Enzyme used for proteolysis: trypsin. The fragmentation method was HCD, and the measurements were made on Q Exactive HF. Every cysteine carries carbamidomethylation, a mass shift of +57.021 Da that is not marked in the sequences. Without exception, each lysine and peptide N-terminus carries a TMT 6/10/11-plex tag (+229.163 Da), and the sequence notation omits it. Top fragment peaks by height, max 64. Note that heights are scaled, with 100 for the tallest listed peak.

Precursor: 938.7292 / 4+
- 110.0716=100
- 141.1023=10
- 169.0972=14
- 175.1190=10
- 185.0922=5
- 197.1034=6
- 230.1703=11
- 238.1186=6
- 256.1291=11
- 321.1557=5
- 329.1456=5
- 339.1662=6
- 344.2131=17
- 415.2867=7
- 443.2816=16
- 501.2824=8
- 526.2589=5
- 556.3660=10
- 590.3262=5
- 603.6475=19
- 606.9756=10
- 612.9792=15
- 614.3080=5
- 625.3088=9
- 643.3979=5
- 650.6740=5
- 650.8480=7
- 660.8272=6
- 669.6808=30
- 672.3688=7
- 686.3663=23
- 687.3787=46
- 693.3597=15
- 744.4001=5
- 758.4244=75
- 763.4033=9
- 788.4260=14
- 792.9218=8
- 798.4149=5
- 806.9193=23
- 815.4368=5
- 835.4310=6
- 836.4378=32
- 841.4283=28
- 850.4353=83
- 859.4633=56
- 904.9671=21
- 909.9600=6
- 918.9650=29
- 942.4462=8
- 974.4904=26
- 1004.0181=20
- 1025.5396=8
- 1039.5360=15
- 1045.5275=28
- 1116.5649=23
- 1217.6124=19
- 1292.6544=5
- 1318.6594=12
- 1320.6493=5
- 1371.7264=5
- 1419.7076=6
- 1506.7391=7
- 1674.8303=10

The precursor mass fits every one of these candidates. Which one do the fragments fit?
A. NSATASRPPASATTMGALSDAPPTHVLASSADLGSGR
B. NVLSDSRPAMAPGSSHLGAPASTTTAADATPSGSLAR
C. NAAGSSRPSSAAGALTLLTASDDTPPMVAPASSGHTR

Best fit: B
Ion types: b and y; matched: 2 for A, 32 for B and 2 for C.

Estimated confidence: 99%
Peak annotations:
175.1190	y_1
590.3262	y_6
687.3787	y_7
788.4260	y_8
859.4633	y_9
974.4904	y_10
1045.5275	y_11
1116.5649	y_12
1217.6124	y_13
1318.6594	y_14
1419.7076	y_15
1506.7391	y_16
1674.8303	y_18
344.2131	b_1
443.2816	b_2
556.3660	b_3
643.3979	b_4
758.4244	b_5
501.2824	b_7 2+
650.8480	b_10 2+
1371.7264	b_11
686.3663	b_11 2+
763.4033	b_13 2+
806.9193	b_14 2+
850.4353	b_15 2+
918.9650	b_16 2+
612.9792	b_16 3+
650.6740	b_17 3+
1004.0181	b_18 2+
669.6808	b_18 3+
1039.5360	b_19 2+
693.3597	b_19 3+
841.4283	b_15-H2O 2+
909.9600	b_16-H2O 2+
415.2867	a_2
141.1023	PA-CO internal
169.0972	PA internal
185.0922	PS internal
238.1186	PAS-H2O internal
256.1291	PAS internal
329.1456	PGSS internal
110.0716	immonium H
230.1703	whole tag